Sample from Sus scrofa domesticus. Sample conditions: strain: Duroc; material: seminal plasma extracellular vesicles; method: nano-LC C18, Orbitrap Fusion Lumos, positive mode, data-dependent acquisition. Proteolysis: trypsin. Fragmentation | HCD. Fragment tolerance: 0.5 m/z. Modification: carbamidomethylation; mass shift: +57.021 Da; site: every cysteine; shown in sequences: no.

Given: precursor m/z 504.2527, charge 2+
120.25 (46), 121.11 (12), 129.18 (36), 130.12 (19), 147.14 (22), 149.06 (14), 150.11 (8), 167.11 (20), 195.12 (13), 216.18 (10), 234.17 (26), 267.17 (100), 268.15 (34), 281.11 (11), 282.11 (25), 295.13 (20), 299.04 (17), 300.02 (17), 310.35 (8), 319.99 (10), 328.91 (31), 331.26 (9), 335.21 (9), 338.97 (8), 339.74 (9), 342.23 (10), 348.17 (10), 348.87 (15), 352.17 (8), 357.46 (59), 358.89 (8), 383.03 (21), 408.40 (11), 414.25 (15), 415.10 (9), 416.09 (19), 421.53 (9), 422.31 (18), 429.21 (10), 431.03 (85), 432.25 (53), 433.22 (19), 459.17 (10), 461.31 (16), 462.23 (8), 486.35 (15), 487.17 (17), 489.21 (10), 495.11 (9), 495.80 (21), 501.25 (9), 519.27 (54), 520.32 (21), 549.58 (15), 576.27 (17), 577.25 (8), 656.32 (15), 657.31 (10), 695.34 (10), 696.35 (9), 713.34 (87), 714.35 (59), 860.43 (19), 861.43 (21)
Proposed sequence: FFGHSPTSK
Confidence: 99%
PTMs: none
Formula: C47H66N12O13
Precursor error: +3.6 ppm
Bond coverage: 8 of 8
From protein: Beta-hexosaminidase subunit beta (HEXB, Q29548)
Location: 54-62
Protein's organism: Sus scrofa
Precursor neutral mass: 1006.491 Da
Specificity: one end was not made by the enzyme
Labelled peaks:
y1-18: 129.18
y1: 147.14
y2-18: 216.18
y2: 234.17
a2: 267.17
b2: 295.13
y6^2+: 328.91
y3: 335.21
b3: 352.17
y7^2+: 357.46
y4-18: 414.25
y8^2+ or b8^2+: 431.03
y4: 432.25
y4 isotope: 433.22
b4: 489.21
y5-18: 501.25
y5: 519.27
y5 isotope: 520.32
b5: 576.27
b5 isotope: 577.25
y6: 656.32
y7-18: 695.34
y7: 713.34
y8: 860.43
b8: 861.43